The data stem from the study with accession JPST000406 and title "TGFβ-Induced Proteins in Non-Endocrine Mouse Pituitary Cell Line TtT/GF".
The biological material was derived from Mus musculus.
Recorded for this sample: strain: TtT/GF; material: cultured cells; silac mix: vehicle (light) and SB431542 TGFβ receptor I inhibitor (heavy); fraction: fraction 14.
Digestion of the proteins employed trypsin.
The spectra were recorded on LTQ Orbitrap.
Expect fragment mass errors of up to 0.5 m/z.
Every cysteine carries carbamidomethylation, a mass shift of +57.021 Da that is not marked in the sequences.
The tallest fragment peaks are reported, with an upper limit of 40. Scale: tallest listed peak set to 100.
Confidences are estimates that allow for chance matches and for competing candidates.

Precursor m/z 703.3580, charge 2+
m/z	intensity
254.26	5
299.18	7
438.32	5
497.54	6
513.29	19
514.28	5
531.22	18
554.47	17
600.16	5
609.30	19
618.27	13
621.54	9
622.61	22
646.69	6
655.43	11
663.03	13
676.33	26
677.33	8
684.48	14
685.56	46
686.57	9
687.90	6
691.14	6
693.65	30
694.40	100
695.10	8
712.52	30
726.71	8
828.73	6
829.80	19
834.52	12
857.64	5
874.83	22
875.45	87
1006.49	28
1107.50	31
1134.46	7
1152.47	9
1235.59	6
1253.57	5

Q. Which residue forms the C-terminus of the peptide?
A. That is lysine (K).

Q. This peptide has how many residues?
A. A total of 14 residues.

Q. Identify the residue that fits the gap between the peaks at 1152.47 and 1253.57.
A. Taking the difference yields 101.10, in agreement with threonine (T), residue mass 101.05.

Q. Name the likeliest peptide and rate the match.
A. IGQTMYGTGSGVTK[Label:13C(6)] (confident, 99%)

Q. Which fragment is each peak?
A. 254.26 = y2 | 497.54 = y5 | 655.43 = y7 | 712.52 = y8 | 875.45 = y9 | 438.32 = y9^2+ | 1006.49 = y10 | 1107.50 = y11 | 618.27 = y12^2+ | 646.69 = y13^2+ | 299.18 = b3 | 531.22 = b5 | 1152.47 = b12 | 1253.57 = b13 | 609.30 = y12-18^2+ | 513.29 = b5-18 | 676.33 = b6-18 | 834.52 = b8-18 | 1134.46 = b12-18 | 554.47 = y6 or y11^2+

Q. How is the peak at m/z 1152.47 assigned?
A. The annotation at m/z 1152.47 is b12, which stands for the first 12 residues (IGQTMYGTGSGV), charge 1+.

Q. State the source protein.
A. Interferon-induced, double-stranded RNA-activated protein kinase (Eif2ak2, Q03963), residues 132 to 145.